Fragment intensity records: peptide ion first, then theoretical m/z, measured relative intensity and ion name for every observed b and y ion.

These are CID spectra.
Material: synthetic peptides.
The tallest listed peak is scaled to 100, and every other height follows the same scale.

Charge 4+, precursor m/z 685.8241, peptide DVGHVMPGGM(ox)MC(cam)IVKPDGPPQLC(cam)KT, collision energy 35
    408.191, 3% = y3
    409.183, 2% = b4
    422.223, 5% = y7^2
    425.697, 3% = b9^2
    450.734, 3% = y8^2
    484.934, 3% = y13^3
    499.215, 55% = b10^2
    508.251, 6% = b5
    521.275, 3% = y4
    556.774, 6% = y10^2
    575.936, 5% = b16^3
    614.279, 2% = b17^3
    620.821, 21% = y11^2
    630.970, 16% = y16^3
    633.286, 3% = b18^3
    639.292, 44% = b6
    644.751, 24% = b12^2
    649.334, 3% = y5
    649.977, 8% = y17^3
    665.637, 13% = b19^3
    670.356, 85% = y12^2
    726.898, 63% = y13^2
    736.345, 2% = b7
    740.674, 5% = b21^3
    745.015, 8% = y20^3
    746.387, 23% = y6
    750.827, 18% = b14^2
    778.368, 6% = b22^3
    793.366, 5% = b8
    806.913, 100% = y14^2
    814.874, 6% = b15^2
    831.712, 5% = b23^3
    842.731, 10% = y23^3
    843.439, 11% = y7
    850.388, 13% = b9
    863.401, 10% = b16^2
    872.433, 66% = y15^2
    874.410, 8% = b24^3
    875.754, 8% = y24^3
    900.461, 5% = y8
    920.914, 5% = b17^2
    945.951, 3% = y16^2
    949.425, 26% = b18^2
    974.462, 2% = y17^2
    997.423, 18% = b10
    997.951, 11% = b19^2
    1002.972, 3% = y18^2
    1051.499, 5% = y19^2
    1110.507, 3% = b21^2
    1112.541, 5% = y10
    1128.464, 5% = b11
    1167.049, 2% = b22^2

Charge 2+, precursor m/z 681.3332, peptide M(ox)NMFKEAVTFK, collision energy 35
    262.086, 29% = b2
    294.181, 32% = y2
    347.692, 3% = y6^2
    393.126, 47% = b3
    395.229, 62% = y3
    399.170, 3% = b6^2
    411.740, 3% = y7^2
    434.688, 3% = b7^2
    484.222, 5% = b8^2
    485.274, 9% = y8^2
    494.297, 29% = y4
    534.746, 11% = b9^2
    540.195, 23% = b4
    550.794, 23% = y9^2
    565.334, 55% = y5
    607.816, 21% = y10^2
    608.280, 18% = b10^2
    668.289, 6% = b5
    694.377, 64% = y6
    797.332, 24% = b6
    822.472, 70% = y7
    868.369, 17% = b7
    967.438, 44% = b8
    969.540, 100% = y8
    1068.485, 29% = b9
    1100.581, 39% = y9
    1214.624, 12% = y10
    1215.554, 29% = b10

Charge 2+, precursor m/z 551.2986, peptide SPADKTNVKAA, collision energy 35
    185.092, 3% = b2
    256.129, 3% = b3
    289.187, 6% = y3
    300.653, 1% = b6^2
    366.224, 1% = y7^2
    371.156, 9% = b4
    388.255, 2% = y4
    407.209, 2% = b8^2
    423.738, 8% = y8^2
    459.256, 10% = y9^2
    471.256, 26% = b9^2
    499.251, 8% = b5
    502.298, 6% = y5
    506.775, 100% = b10^2
    507.783, 7% = y10^2
    600.299, 2% = b6
    603.346, 8% = y6
    714.342, 4% = b7
    731.441, 7% = y7
    813.410, 30% = b8
    846.468, 9% = y8
    917.505, 5% = y9
    941.505, 4% = b9

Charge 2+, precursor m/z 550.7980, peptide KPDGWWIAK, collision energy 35
    218.150, 12% = y2
    226.155, 16% = b2
    331.234, 4% = y3
    341.182, 10% = b3
    385.685, 2% = b6^2
    398.203, 1% = b4
    477.745, 4% = b8^2
    486.751, 39% = y8^2
    517.313, 6% = y4
    584.283, 5% = b5
    703.393, 2% = y5
    760.414, 34% = y6
    770.362, 11% = b6
    875.441, 48% = y7
    883.446, 33% = b7
    954.483, 35% = b8
    972.494, 100% = y8

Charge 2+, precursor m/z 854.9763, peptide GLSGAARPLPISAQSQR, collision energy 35
    355.701, 2% = b8^2
    386.203, 2% = b5
    390.210, 2% = y3
    443.741, 1% = y8^2
    457.241, 2% = b6
    500.283, 2% = y9^2
    517.311, 1% = b11^2
    518.268, 2% = y4
    589.305, 4% = y5
    596.346, 5% = b13^2
    613.342, 21% = b7
    626.860, 3% = y11^2
    662.378, 3% = y12^2
    676.337, 9% = y6
    697.897, 2% = y13^2
    710.394, 2% = b8
    726.408, 6% = y14^2
    767.920, 2% = b16^2
    769.924, 6% = y15^2
    789.421, 3% = y7
    823.478, 31% = b9
    826.466, 6% = y16^2
    886.474, 30% = y8
    999.558, 4% = y9
    1033.615, 15% = b11
    1096.611, 100% = y10
    1120.647, 7% = b12
    1191.684, 10% = b13
    1319.743, 15% = b14
    1406.775, 5% = b15
    1534.834, 17% = b16

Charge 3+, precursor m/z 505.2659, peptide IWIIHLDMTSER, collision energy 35
    300.171, 14% = b2
    391.194, 2% = y3
    413.255, 2% = b3
    446.258, 2% = b7^2
    492.241, 3% = y4
    494.729, 8% = y8^2
    551.271, 12% = y9^2
    607.814, 100% = y10^2
    623.282, 2% = y5
    663.398, 1% = b5
    700.853, 33% = y11^2
    738.309, 3% = y6
    851.393, 2% = y7

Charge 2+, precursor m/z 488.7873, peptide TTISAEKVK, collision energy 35
    147.113, 7% = y1
    203.103, 22% = b2
    246.181, 6% = y2
    287.682, 1% = y5^2
    316.187, 5% = b3
    331.198, 2% = y6^2
    374.276, 19% = y3
    387.740, 73% = y7^2
    403.219, 12% = b4
    415.735, 4% = b8^2
    438.263, 26% = y8^2
    474.256, 14% = b5
    503.319, 13% = y4
    574.356, 31% = y5
    603.298, 10% = b6
    661.388, 100% = y6
    731.393, 4% = b7
    774.472, 72% = y7
    830.462, 19% = b8
    875.520, 1% = y8

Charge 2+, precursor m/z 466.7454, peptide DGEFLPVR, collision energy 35
    173.056, 7% = b2
    175.119, 9% = y1
    274.187, 5% = y2
    302.098, 34% = b3
    316.200, 2% = y5^2
    371.240, 100% = y3
    380.721, 9% = y6^2
    409.232, 5% = y7^2
    449.167, 41% = b4
    484.324, 51% = y4
    562.251, 53% = b5
    631.393, 74% = y5
    758.372, 3% = b7
    760.435, 2% = y6

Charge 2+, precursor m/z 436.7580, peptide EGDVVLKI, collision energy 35
    132.102, 9% = y1
    187.071, 1% = b2
    260.197, 82% = y2
    302.098, 2% = b3
    343.726, 1% = y6^2
    371.211, 5% = b7^2
    373.281, 100% = y3
    401.167, 5% = b4
    472.349, 84% = y4
    500.235, 4% = b5
    571.418, 4% = y5
    613.319, 9% = b6
    686.445, 2% = y6
    741.414, 12% = b7